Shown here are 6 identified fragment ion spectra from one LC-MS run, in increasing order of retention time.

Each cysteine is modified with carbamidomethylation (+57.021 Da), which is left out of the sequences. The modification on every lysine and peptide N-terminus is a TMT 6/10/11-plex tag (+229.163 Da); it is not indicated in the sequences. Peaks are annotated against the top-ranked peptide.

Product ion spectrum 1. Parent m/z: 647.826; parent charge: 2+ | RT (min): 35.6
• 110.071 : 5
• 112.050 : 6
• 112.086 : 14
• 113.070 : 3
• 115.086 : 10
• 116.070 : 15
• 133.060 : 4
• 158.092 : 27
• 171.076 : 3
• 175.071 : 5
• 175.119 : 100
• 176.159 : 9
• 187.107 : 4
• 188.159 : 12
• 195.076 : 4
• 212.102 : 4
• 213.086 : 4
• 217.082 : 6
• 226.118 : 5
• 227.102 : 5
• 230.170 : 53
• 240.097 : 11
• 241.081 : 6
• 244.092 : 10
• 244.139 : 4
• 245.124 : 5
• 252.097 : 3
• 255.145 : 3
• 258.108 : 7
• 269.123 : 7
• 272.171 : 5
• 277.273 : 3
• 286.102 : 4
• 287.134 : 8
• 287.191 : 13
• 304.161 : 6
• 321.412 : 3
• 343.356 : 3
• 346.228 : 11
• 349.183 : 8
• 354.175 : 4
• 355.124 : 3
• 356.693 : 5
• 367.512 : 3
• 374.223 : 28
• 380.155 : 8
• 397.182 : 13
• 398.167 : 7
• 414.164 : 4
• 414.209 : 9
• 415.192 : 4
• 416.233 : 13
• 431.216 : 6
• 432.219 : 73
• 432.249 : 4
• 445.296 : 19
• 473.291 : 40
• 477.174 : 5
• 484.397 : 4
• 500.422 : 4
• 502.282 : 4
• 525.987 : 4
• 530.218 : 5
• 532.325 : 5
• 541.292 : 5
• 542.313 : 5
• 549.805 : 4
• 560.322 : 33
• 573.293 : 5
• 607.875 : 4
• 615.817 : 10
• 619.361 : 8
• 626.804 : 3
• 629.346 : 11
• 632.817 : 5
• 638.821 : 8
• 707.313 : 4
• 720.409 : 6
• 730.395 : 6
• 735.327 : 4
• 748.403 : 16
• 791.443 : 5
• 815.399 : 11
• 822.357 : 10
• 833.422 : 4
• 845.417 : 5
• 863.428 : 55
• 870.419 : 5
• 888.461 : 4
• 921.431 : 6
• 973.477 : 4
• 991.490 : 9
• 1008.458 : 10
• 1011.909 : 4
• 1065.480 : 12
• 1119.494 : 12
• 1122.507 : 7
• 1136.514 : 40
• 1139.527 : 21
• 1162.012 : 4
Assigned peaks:
* 175.12 = y1 +R
* 304.16 = y2 +E
* 432.22 = y3 +Q
* 735.33 = y6 +STD
* 822.36 = y7 +S
* 921.43 = y8 +V
* 1008.46 = y9 +S
* 287.19 = b1 +G
* 374.22 = b2 +S
* 473.29 = b3 +V
* 560.32 = b4 +S
* 748.40 = b6 +ST
* 863.43 = b7 +D
* 991.49 = b8 +Q
* 158.09 = y1-NH3
* 287.13 = y2-NH3
* 414.21 = y3-H2O
* 415.19 = y3-NH3
* 530.22 = y4-NH3
* 542.31 = b4-H2O
* 629.35 = b5-H2O
* 730.40 = b6-H2O
* 845.42 = b7-H2O
* 973.48 = b8-H2O
* 346.23 = a2
* 445.30 = a3
* 532.33 = a4
* 720.41 = a6
* 638.82 = parent-H2O(2+)
* 175.07 = internal SS
* 187.11 = internal SV
* 217.08 = internal TD
* 240.10 = internal QE-H2O
* 244.09 = internal DQ
* 258.11 = internal QE
* 112.09 = imm R-NH3
* 230.17 = cleaved tag
Hits:
1. GSVSSTDQER	near certain, 99%
Modified residues: only the fixed ones | Matched intensity: 61% | Bonds covered: 8 of 9 | From protein: Probable E3 ubiquitin-protein ligase IRF2BPL (IRF2BPL, Q9H1B7)

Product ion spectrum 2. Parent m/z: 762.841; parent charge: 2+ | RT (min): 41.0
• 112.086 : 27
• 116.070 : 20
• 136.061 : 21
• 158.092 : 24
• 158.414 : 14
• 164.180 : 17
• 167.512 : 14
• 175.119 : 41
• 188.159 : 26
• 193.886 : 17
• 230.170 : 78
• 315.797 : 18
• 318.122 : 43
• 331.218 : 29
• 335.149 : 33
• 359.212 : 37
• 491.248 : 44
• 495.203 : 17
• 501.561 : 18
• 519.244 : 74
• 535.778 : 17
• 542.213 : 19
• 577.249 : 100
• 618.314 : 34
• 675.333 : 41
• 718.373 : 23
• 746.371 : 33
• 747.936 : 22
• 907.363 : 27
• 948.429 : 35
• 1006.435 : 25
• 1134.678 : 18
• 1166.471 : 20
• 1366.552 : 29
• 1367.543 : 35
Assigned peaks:
* 175.12 = y1 +R
* 335.15 = y2 +C
* 577.25 = y4 +QN
* 907.36 = y8
* 1006.44 = y9 +V
* 1166.47 = y10 +C
* 359.21 = b1 +E
* 519.24 = b2 +C
* 618.31 = b3 +V
* 675.33 = b4 +G
* 746.37 = b5 +A
* 948.43 = b7 +SN(+0.98)
* 158.09 = y1-NH3
* 318.12 = y2-NH3
* 495.20 = y9-NH3(2+)
* 331.22 = a1
* 491.25 = a2
* 718.37 = a5
* 112.09 = imm R-NH3
* 230.17 = cleaved tag
Hits:
1. ECVGASN(+0.98)QNCR	near certain, 99%
Modified residues: deamidation on N7 | Matched intensity: 72% | Bonds covered: 8 of 10 | From protein: Acetyl-coenzyme A transporter 1 (SLC33A1, O00400)

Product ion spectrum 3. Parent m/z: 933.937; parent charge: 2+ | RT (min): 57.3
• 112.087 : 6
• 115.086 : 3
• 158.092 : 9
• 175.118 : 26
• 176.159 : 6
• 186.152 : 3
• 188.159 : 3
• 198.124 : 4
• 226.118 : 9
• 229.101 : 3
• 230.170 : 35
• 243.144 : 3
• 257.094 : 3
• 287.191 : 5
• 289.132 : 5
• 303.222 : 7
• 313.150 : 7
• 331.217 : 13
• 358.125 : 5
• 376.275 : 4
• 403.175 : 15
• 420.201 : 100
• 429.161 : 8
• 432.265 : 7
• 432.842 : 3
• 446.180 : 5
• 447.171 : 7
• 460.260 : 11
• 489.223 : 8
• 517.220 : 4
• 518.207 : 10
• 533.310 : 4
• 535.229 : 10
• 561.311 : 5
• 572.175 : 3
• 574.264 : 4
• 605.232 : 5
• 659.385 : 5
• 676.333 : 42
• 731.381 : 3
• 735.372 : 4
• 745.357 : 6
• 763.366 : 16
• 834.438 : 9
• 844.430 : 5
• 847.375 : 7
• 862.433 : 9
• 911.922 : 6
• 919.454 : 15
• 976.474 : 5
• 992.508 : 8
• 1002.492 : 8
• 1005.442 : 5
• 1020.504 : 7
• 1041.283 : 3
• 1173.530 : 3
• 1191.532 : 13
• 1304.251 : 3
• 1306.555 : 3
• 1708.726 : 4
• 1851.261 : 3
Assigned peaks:
* 175.12 = y1 +R
* 420.20 = y4 +GGM
* 535.23 = y5 +N(+0.98)
* 847.38 = y8 +PQS
* 1005.44 = y10 +GT
* 1191.53 = y12 +SV
* 1306.56 = y13 +D
* 331.22 = b1 +T
* 460.26 = b2 +E
* 561.31 = b3 +T
* 676.33 = b4 +D
* 763.37 = b5 +S
* 862.43 = b6 +V
* 919.45 = b7 +G
* 1020.50 = b8 +T
* 158.09 = y1-NH3
* 289.13 = y2-NH3
* 403.18 = y4-NH3
* 518.21 = y5-NH3
* 605.23 = y6-NH3
* 1173.53 = y12-H2O
* 745.36 = b5-H2O
* 844.43 = b6-H2O
* 1002.49 = b8-H2O
* 303.22 = a1
* 432.27 = a2
* 533.31 = a3
* 735.37 = a5
* 834.44 = a6
* 992.51 = a8
* 198.12 = internal PQ-CO
* 226.12 = internal PQ
* 313.15 = internal PQS
* 112.09 = imm R-NH3
* 230.17 = cleaved tag
Hits:
1. TETDSVGTPQSN(+0.98)GGMR	near certain, 99%
Modified residues: deamidation on N12 | Matched intensity: 80% | Bonds covered: 11 of 15 | From protein: Rac GTPase-activating protein 1 (RACGAP1, Q9H0H5)

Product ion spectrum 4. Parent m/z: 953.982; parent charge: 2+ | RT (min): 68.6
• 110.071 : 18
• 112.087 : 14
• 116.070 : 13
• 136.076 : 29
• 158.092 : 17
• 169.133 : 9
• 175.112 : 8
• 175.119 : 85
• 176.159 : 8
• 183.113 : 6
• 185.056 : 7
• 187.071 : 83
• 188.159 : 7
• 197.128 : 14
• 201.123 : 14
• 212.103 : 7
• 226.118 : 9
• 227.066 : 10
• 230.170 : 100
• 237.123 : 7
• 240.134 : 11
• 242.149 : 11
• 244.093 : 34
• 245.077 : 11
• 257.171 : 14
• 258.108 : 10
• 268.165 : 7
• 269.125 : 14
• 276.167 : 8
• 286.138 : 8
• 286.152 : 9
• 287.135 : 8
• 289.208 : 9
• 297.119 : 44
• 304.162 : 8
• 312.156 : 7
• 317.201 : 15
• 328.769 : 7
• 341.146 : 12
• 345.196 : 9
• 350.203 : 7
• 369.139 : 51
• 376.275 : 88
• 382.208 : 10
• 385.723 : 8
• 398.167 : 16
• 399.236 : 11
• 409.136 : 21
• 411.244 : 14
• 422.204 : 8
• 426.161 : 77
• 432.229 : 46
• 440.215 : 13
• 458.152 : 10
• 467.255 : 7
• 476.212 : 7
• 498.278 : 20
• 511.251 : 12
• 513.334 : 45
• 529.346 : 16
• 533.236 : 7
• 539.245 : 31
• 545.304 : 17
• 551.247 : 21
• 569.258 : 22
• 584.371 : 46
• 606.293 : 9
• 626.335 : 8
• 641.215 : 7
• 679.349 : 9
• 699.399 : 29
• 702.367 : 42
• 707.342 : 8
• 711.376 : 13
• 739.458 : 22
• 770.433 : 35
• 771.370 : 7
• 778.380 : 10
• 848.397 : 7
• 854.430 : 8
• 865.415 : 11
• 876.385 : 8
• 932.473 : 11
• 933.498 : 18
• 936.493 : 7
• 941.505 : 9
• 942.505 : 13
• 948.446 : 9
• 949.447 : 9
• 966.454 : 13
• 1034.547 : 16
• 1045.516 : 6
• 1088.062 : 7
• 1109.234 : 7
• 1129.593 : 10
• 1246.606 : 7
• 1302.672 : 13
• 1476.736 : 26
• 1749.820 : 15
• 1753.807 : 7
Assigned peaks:
* 175.12 = y1 +R
* 304.16 = y2 +E
* 545.30 = y4 +QI
* 941.51 = y8
* 1129.59 = y10 +ST
* 317.20 = b1 +S
* 432.23 = b2 +D
* 606.29 = b4 +SS
* 707.34 = b5 +T
* 778.38 = b6 +A
* 865.42 = b7 +S
* 966.45 = b8 +T
* 158.09 = y1-NH3
* 286.15 = y2-H2O
* 287.14 = y2-NH3
* 399.24 = y3-H2O
* 948.45 = b8-H2O
* 289.21 = a1
* 679.35 = a5
* 112.09 = imm R-NH3
* 230.17 = cleaved tag
* 949.45 = b8-H2O iso1
Hits:
1. SDSSTASTPVAEQIER	near certain, 99%
Modified residues: only the fixed ones | Matched intensity: 24% | Bonds covered: 10 of 15 | From protein: Drebrin (DBN1, Q16643)

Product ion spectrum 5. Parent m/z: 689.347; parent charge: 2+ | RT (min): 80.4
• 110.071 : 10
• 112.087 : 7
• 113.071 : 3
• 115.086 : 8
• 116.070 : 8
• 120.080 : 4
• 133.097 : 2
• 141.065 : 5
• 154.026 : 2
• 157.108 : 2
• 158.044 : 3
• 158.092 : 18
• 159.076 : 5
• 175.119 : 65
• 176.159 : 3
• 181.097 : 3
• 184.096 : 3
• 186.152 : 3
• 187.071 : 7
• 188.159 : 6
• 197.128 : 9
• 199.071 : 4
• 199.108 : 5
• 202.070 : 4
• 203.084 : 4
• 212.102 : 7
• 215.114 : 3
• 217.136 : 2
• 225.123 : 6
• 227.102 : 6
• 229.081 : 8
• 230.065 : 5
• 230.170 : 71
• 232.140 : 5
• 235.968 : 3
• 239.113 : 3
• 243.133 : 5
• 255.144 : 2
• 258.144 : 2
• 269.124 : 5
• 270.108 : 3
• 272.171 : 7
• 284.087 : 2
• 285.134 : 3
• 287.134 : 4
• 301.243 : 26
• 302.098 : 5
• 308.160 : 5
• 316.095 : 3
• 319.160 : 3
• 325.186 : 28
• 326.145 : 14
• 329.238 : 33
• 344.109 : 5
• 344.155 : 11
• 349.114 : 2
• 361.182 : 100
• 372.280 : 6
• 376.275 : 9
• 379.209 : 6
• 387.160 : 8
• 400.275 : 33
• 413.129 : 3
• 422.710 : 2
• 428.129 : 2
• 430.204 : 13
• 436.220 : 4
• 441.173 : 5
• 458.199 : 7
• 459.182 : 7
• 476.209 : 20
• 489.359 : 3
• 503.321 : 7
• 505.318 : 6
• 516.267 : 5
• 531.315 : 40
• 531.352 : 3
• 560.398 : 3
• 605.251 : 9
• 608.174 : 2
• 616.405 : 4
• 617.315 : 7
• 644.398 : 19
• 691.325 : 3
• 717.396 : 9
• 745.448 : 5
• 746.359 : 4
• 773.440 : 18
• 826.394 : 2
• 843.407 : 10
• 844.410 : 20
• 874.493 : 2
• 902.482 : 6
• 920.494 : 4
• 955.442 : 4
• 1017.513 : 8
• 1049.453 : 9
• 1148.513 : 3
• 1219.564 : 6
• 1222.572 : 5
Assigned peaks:
* 175.12 = y1 +R
* 361.18 = y3 +GE
* 476.21 = y4 +N(+0.98)
* 605.25 = y5 +E
* 1049.45 = y9
* 329.24 = b1 +V
* 400.28 = b2 +A
* 531.32 = b3 +M
* 644.40 = b4 +L
* 773.44 = b5 +E
* 902.48 = b6 +E
* 1017.51 = b7 +N(+0.98)
* 157.11 = y1-H2O
* 158.09 = y1-NH3
* 287.13 = y2-NH3
* 344.16 = y3-NH3
* 458.20 = y4-H2O
* 459.18 = y4-NH3
* 301.24 = a1
* 372.28 = a2
* 503.32 = a3
* 616.41 = a4
* 745.45 = a5
* 874.49 = a6
* 159.08 = internal GE-CO
* 187.07 = internal GE
* 203.08 = internal AM
* 225.12 = internal LE-H2O
* 243.13 = internal LE
* 284.09 = internal EN(+0.98)G-H2O
* 302.10 = internal EN(+0.98)G
* 112.09 = imm R-NH3
* 230.17 = cleaved tag
Hits:
1. VAMLEEN(+0.98)GER	near certain, 99%
Modified residues: deamidation on N7 | Matched intensity: 61% | Bonds covered: 8 of 9 | From protein: NudC domain-containing protein 3 (NUDCD3, Q8IVD9)

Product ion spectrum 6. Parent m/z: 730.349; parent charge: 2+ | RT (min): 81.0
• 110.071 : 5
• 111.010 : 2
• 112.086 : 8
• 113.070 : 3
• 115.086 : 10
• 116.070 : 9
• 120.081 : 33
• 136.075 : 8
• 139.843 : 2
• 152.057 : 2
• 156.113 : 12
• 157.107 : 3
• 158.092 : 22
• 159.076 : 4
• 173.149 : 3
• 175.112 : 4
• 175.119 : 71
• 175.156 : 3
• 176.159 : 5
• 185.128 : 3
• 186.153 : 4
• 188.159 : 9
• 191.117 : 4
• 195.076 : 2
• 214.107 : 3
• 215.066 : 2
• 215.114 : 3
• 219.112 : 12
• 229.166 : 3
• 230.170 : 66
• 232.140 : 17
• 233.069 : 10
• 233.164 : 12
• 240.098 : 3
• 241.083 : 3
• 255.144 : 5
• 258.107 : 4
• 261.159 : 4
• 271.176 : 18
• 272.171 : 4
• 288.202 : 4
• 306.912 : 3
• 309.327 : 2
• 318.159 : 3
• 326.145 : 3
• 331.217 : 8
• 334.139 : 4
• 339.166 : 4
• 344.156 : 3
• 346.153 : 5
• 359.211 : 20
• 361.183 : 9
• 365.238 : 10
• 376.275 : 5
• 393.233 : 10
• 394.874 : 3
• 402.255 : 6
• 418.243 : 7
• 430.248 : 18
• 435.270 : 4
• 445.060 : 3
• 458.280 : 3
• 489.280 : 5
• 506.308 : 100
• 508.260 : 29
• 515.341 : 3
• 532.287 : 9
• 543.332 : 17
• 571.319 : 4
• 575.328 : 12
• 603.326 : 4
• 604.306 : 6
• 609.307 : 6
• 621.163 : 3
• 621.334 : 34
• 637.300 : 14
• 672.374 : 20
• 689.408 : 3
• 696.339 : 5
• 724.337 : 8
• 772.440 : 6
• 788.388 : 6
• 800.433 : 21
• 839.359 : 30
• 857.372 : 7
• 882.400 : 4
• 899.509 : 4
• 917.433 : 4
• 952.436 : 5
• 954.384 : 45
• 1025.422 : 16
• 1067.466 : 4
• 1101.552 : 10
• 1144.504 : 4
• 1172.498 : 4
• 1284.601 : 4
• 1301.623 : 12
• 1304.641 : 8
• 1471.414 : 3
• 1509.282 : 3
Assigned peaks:
* 175.12 = y1 +R
* 288.20 = y2 +I
* 435.27 = y3 +F
* 506.31 = y4 +A
* 621.33 = y5 +N(+0.98)
* 952.44 = y8 +ESD
* 1067.47 = y9 +D
* 393.23 = b1 +Y
* 508.26 = b2 +D
* 637.30 = b3 +E
* 724.34 = b4 +S
* 839.36 = b5 +D
* 954.38 = b6 +N(+0.98)
* 1025.42 = b7 +A
* 1172.50 = b8 +F
* 157.11 = y1-H2O
* 158.09 = y1-NH3
* 271.18 = y2-NH3
* 418.24 = y3-NH3
* 489.28 = y4-NH3
* 604.31 = y5-NH3
* 365.24 = a1
* 609.31 = a3
* 696.34 = a4
* 1144.50 = a8
* 191.12 = internal AF-CO
* 219.11 = internal AF
* 233.16 = internal FI-CO
* 261.16 = internal FI
* 334.14 = internal N(+0.98)AF
* 112.09 = imm R-NH3
* 120.08 = imm F
* 136.08 = imm Y
* 230.17 = cleaved tag
Hits:
1. YDESDN(+0.98)AFIR	near certain, 99%
Modified residues: deamidation on N6 | Matched intensity: 60% | Bonds covered: 9 of 9 | From protein: Mitochondrial import inner membrane translocase subunit TIM44 (TIMM44, O43615)

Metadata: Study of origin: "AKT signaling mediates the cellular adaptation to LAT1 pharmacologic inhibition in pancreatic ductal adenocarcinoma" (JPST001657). In terms of species, the sample is from Homo sapiens. Proteins were cut into peptides with trypsin. The mass spectrometer used for acquisition was Q Exactive.